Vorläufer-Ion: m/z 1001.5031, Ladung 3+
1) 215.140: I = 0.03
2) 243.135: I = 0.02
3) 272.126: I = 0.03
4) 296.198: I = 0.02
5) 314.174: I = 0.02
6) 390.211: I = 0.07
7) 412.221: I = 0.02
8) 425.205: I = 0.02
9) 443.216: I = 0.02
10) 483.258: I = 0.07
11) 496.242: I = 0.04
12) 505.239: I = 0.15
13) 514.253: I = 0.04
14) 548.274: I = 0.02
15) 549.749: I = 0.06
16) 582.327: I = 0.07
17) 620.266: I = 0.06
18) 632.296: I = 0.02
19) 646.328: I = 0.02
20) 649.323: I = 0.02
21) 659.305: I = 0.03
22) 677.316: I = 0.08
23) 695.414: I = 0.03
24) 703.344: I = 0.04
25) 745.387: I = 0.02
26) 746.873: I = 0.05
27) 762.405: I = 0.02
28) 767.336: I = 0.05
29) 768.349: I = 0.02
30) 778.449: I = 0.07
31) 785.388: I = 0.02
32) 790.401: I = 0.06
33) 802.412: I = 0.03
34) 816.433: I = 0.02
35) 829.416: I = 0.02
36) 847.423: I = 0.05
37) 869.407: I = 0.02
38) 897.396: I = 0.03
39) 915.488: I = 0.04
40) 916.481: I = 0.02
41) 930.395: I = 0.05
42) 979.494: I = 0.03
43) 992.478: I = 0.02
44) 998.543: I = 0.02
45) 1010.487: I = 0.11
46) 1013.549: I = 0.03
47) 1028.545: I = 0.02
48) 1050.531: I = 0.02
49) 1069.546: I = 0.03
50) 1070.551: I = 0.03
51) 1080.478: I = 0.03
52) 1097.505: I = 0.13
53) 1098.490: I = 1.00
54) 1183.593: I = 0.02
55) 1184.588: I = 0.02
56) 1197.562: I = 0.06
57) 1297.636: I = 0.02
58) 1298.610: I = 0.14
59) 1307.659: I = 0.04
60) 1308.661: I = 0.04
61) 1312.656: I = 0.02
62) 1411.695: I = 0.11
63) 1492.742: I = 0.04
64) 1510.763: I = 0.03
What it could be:
1. EIAEAYLGYPVTNAVITVPAYFN(+0.98)DSQR [secure]
Modifications: deamidation on N23
Calculated mass: 3001.4709 Da
Cleavages seen: 19 of 26
Protein: Heat shock 70 kDa protein 1A (HSPA1A, P0DMV8)
Protein's organism: Homo sapiens
Neutral mass: 3001.487 Da
Labelled peaks: y9+ 1098.490, y4+ 505.239, y11+ 1298.610, b9+ 1010.487, y12+ 1411.695, b6+ 677.316, y3+ 390.211, int PVTNAV 582.327, int PVTNA 483.258, y9++ 549.749, y10+ 1197.562, b7+ 790.401, y5+ 620.266, y7+ 930.395, b8+ 847.423, y6+ 767.336, y13-H2O++ 746.873, b5+ 514.253, b14+ 1492.742, b5-H2O+ 496.242, b12+ 13C 1308.661, b12+ 1307.659, int AEA 272.126, b6-H2O+ 659.305, a2+ 215.140, y13+ 1510.763, y9-H2O+ 1080.478, y19-H2O++ 1069.546, int PVTN 412.221, b4+ 443.216, b2+ 243.135, b4-H2O+ 425.205, a6+ 649.323, b9-H2O+ 992.478, b8-H2O+ 829.416, b3+ 314.174, a7+ 762.405

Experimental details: Taxon: Homo sapiens. Anti-Flag immunoprecipitation of overexpressed Flag-RIPK1 from HEK293T cells, SDS-PAGE, gel band excision, reduction/alkylation, in-gel trypsin digestion; nanoLC (EASY-nLC 1000, C18, 60 min) on Orbitrap Fusion, data-dependent acquisition. Conditions of this sample: strain: HEK293T; material: cells; genotype: overexpression of Flag-tagged human RIPK1; treatment: anti-Flag pull-down of Flag-RIPK1; extract: anti-Flag immunoprecipitate, in-gel tryptic digest. Cleavage enzyme: trypsin. Measured on Orbitrap Fusion (HCD).